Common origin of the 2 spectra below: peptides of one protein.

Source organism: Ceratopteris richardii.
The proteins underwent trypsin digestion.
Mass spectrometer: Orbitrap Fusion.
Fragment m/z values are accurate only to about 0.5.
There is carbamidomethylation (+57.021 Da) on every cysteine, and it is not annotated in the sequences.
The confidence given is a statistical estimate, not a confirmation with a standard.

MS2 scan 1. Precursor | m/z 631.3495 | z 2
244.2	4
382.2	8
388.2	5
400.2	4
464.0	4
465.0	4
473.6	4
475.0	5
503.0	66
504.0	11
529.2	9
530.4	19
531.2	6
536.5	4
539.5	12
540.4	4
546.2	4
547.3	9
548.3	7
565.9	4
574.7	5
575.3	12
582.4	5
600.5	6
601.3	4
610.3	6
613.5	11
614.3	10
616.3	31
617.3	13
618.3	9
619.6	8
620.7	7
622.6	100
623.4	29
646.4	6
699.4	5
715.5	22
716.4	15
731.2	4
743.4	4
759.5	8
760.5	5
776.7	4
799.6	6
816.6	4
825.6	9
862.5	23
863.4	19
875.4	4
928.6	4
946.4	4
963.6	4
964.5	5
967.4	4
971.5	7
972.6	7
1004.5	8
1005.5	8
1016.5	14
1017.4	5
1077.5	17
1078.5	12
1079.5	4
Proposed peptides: {"IAGGTFVLDNVR": 0.99}
Explained peaks: 388.2: y3; 616.3: y5; 715.5: y6; 862.5: y7; 963.6: y8; 1077.5: y10; 539.5: y10^2; 575.3: y11^2; 400.2: b5; 547.3: b6; 646.4: b7; 759.5: b8; 382.2: b5-H2O; 529.2: b6-H2O; 971.5: b10-NH3; 622.6: parent-H2O^2; 617.3: y5 iso1; 760.5: b8 iso1; 1078.5: y10 iso1

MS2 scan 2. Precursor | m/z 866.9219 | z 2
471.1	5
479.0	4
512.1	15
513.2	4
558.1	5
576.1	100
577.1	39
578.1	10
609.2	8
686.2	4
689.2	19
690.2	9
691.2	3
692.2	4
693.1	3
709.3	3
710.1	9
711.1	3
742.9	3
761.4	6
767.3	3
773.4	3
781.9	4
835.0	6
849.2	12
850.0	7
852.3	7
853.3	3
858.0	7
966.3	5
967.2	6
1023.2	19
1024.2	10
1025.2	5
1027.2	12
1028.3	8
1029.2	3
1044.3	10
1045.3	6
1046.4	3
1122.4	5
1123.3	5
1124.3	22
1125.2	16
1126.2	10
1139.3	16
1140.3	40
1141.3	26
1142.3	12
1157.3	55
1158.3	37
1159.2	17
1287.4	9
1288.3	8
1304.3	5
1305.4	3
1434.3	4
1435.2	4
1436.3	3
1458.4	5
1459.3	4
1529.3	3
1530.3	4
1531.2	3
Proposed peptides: {"GLQFYTGNYLPGM(ox)AGK": 0.99}
Explained peaks: 479.0: y5; 576.1: y6; 689.2: y7; 852.3: y8; 966.3: y9; 1023.2: y10; 512.1: y10^2; 1124.3: y11; 1287.4: y12; 1434.3: y13; 781.9: y14^2; 609.2: b5; 710.1: b6; 767.3: b7; 1044.3: b9; 1157.3: b10; 1458.4: b13; 558.1: y6-H2O; 692.2: b6-H2O; 1027.2: b9-NH3; 1139.3: b10-H2O; 1140.3: b10-NH3; 577.1: y6 iso1; 690.2: y7 iso1; 711.1: b6 iso1; 1024.2: y10 iso1; 1028.3: b9-NH3 iso1; 1045.3: b9 iso1; 1125.2: y11 iso1; 1141.3: b10-NH3 iso1; 1158.3: b10 iso1; 1288.3: y12 iso1; 1435.2: y13 iso1; 1459.3: b13 iso1

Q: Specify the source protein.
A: Aldose 1-epimerase (KP509_35G044900, A0A8T2QEY3).

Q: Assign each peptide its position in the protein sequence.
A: IAGGTFVLDNVR (108-119), GLQFYTGNYLPGMAGK (315-330).

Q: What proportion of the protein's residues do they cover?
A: 28 of 379 residues; coverage 7%.